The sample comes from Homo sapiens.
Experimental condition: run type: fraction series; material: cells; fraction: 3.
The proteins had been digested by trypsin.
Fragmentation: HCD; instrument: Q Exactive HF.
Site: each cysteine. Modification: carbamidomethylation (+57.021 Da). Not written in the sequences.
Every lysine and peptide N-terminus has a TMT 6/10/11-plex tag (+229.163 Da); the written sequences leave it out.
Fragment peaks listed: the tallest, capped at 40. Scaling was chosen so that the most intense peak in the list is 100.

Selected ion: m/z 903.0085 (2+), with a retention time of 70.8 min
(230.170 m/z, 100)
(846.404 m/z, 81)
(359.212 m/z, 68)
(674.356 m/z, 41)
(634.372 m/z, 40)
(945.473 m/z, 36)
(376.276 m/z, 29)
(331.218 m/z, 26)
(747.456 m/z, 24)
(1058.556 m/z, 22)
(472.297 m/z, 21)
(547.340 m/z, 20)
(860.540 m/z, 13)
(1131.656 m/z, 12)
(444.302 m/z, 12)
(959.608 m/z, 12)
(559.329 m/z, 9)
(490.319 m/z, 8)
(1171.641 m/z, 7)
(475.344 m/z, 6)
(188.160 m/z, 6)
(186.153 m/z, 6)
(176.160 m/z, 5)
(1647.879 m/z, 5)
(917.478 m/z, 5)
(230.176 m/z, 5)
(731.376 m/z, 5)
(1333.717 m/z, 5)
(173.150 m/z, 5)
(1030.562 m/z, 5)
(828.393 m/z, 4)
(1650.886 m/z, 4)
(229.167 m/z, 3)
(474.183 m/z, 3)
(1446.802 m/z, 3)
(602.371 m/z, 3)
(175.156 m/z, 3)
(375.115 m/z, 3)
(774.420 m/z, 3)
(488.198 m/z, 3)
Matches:
#1 EISDGDVIISGNK	99%
Molecular formula: C72[13C]8H135N17[15N]2O27; Theoretical neutral mass: 1803.9984 Da; Mass error: +2.2 ppm; Share of listed intensity explained: 91%; Protein: Epidermal growth factor receptor (EGFR, P00533); Location: 455-467; Neutral mass: 1804.002 Da; Order taken from the database: none
Fragment ions: intact tag = 230.170, b6 = 846.404, b1 = 359.212, b4 = 674.356, y4 = 634.372, b7 = 945.473, y1 = 376.276, a1 = 331.218, y5 = 747.456, b8 = 1058.556, b2 = 472.297, y3 = 547.340, y6 = 860.540, y9 = 1131.656, a2 = 444.302, y7 = 959.608, b3 = 559.329, y2 = 490.319, b9 = 1171.641, a7 = 917.478, b5 = 731.376, y11 = 1333.717, a8 = 1030.562, b6-18 = 828.393, y12 = 1446.802, internal-SDGD = 375.115